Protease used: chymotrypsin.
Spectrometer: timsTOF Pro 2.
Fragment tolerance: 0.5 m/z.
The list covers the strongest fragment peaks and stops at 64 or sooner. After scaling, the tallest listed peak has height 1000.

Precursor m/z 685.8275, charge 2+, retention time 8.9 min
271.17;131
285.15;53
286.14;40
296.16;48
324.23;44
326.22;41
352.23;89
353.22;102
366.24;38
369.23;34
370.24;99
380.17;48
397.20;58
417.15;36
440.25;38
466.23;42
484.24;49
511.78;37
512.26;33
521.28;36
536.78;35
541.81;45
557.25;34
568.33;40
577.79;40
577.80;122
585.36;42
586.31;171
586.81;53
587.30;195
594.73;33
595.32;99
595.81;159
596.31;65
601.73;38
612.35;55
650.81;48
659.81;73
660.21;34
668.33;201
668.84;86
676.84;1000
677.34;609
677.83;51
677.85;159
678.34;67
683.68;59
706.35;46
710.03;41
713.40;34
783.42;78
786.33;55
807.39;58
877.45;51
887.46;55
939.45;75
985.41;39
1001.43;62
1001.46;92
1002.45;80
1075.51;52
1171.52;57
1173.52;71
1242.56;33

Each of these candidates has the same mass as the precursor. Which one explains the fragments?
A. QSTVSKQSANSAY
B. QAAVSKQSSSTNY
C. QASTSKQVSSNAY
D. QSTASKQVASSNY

Pick B, QAAVSKQSSSTNY.

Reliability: 0.99
Fragment annotation: 271.17 = b3+, 296.16 = y2+, 352.23 = b4-H2O+, 353.22 = b4-NH3+, 370.24 = b4+, 380.17 = y3-NH3+, 397.20 = y3+, 440.25 = b5-NH3+, 466.23 = y4-H2O+, 484.24 = y4+, 568.33 = b6-NH3+, 585.36 = b6+, 586.31 = y11++ or b12-H2O++, 595.32 = b12++, 676.84 = parent-H2O++, 713.40 = b7+, 783.42 = b8-NH3+, 786.33 = y7+, 887.46 = b9+, 1001.46 = y9+, 1075.51 = b11+, 1242.56 = y12+